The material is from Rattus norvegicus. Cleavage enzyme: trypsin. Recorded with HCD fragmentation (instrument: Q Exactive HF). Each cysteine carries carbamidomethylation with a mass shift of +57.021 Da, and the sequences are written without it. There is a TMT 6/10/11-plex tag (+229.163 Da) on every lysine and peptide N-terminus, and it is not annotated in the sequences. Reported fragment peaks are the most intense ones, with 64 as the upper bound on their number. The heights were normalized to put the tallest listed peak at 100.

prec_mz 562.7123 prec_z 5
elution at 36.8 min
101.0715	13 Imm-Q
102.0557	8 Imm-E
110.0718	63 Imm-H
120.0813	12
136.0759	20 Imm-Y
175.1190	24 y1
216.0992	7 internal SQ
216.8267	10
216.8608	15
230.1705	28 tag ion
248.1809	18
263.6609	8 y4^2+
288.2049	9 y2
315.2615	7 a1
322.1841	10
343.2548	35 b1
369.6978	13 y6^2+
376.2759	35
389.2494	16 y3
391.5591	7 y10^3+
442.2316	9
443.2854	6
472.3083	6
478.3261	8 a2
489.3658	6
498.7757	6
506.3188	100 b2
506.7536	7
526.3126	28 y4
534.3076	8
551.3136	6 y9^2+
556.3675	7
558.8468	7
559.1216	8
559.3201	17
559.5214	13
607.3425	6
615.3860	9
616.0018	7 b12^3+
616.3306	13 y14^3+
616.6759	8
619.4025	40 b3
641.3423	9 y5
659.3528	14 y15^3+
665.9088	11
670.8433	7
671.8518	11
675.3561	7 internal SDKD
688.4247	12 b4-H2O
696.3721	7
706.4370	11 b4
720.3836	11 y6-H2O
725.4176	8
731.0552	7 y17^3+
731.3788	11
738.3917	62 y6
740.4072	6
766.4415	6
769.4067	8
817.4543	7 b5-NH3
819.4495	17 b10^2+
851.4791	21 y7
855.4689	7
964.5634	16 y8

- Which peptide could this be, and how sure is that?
  LYISQESDKDAHLIPDHTIR - 99%

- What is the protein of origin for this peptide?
  Phosphatidylinositol 4-kinase alpha (Pi4ka, O08662), residues 593 to 612.

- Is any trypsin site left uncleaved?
  1 missed, following K9.

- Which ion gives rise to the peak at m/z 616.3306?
  You are looking at y14^3+ at m/z 616.3306, which corresponds to the last 14 residues (SDKDAHLIPDHTIR), charge 3+.

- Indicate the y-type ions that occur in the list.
  y1, y2, y3, y4, y5, y6, y7, y8, y9, y10, y14, y15 and y17.